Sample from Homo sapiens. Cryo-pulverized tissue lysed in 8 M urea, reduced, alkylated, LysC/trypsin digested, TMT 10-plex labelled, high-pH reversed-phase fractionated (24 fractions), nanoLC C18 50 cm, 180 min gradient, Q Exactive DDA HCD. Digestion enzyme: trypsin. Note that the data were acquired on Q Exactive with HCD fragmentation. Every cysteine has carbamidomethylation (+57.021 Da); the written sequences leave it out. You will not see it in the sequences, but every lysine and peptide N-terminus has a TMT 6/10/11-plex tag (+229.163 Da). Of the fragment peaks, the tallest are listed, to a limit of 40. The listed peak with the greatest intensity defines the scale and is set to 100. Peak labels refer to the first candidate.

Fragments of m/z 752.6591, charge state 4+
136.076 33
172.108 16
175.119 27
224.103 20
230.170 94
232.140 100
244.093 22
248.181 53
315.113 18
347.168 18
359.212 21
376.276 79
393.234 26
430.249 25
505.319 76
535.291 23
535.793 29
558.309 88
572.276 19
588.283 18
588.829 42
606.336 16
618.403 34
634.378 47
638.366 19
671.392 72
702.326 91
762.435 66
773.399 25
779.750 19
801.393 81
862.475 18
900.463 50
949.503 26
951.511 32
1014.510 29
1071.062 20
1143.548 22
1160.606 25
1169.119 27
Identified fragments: Y immonium (136.076) | y1 (175.119) | whole tag (230.170) | y2 (232.140) | b1 (359.212) | b2 (430.249) | b3 (558.309) | y5 (606.336) | b4 (671.392) | y17+++ (779.750) | y14++ (1014.510) | y15++ (1071.062) | y17-NH3++ (1160.606) | y17++ (1169.119)
Peptide: EAQLPVIENKVCNRYEFLNGR (fairly confident, 90%)
Elemental formula: C127[13C]8H217N35[15N]2O38S
Theoretical neutral mass: 3006.6115 Da
Error: -1.4 ppm
Bonds covered: 9 of 20
Observed mass: 3006.607 Da
Order taken from the database: P5-V6, E8-E16, F17-N19